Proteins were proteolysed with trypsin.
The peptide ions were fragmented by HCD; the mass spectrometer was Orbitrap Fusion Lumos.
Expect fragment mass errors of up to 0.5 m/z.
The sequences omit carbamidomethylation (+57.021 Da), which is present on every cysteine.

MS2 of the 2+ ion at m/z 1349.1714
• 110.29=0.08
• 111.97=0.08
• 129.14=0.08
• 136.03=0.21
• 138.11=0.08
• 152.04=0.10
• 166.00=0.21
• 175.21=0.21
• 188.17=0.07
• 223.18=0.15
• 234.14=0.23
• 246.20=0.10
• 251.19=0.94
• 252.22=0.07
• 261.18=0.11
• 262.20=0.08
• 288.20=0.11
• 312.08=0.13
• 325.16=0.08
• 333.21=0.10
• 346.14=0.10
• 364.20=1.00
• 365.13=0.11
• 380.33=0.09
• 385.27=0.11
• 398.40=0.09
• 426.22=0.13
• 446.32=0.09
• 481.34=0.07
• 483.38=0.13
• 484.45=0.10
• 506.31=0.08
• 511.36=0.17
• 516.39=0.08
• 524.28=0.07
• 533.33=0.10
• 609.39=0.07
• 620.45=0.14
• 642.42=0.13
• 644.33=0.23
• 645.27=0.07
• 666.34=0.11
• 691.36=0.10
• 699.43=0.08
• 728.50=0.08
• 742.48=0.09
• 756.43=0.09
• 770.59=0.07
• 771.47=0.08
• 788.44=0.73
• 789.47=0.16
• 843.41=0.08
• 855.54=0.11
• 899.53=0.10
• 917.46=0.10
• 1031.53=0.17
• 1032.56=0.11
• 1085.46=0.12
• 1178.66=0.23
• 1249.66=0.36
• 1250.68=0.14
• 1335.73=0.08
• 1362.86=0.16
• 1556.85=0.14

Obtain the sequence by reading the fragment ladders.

The uncharged mass of the precursor at m/z 1349.1714 (2+) is 2696.328 Da.

y series, C-terminal residue first, counted from water plus a proton (19.018):
y1 175.21: +156.19 = R
y2 262.20: +86.99 = S
y3 333.21: +71.01 = A
y4 446.32: +113.11 = L/I
y5 533.33: +87.01 = S
y6 620.45: +87.12 = S
y7 691.36: +70.91 = A
y8 788.44: +97.08 = P
y9 917.46: +129.02 = E
y10 1031.53: +114.07 = N
y11 1178.66: +147.13 = F
y12 1249.66: +71.00 = A
y13 1362.86: +113.20 = L/I
y15 1556.85: +193.99 = a gap that could be G + H, or P + P
Intact peptide (MH+) less the final y ion: 1140.49 = residues left unassigned

From a start of one proton (1.007), the b ions read from the N-terminal end:
b2 251.19: +250.18 = a gap that could be H + L/I, or S + Y
b3 364.20: +113.01 = L/I
b4 511.36: +147.16 = F
b5 642.42: +131.06 = M
b6 699.43: +57.01 = G
b7 756.43: +57.00 = G
b8 855.54: +99.11 = V
b ion 1335.73: +480.19 = residues left unassigned

Joining the ladders at b 855.54 and y 1556.85: 285.95 = residues left unassigned

So far the sequence reads (250.18 Da)LFMGGV(285.95 Da)(193.99 Da)LAFNEPASSLASR, with masses in place of the unread parts. Each L may be isoleucine.

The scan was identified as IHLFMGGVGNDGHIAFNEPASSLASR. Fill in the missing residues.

250.18 Da is IH, whose residues add up to 250.143.
285.95 Da is GND, whose residues add up to 286.091.
193.99 Da is GH, whose residues add up to 194.080.
Whole peptide: calculated 2696.313 Da, measured 2696.328.

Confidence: 99%
Identified fragments: y1 (175.21); a2 (223.18); b2-NH3 (234.14); b2 (251.19); y2 (262.20); y3 (333.21); b3 (364.20); b3 isotope (365.13); y4 (446.32); a4 (483.38); b4 (511.36); y5-NH3 (516.39); y5 (533.33); y6 (620.45); b5 (642.42); y7 (691.36); b6 (699.43); a7 (728.50); b7 (756.43); y8-NH3 (771.47); y8 (788.44); y8 isotope (789.47); b8 (855.54); y9-H2O (899.53); y9 (917.46); y10 (1031.53); y10 isotope (1032.56); y11 (1178.66); y12 (1249.66); y12 isotope (1250.68); b13 (1335.73); y13 (1362.86); y15 (1556.85)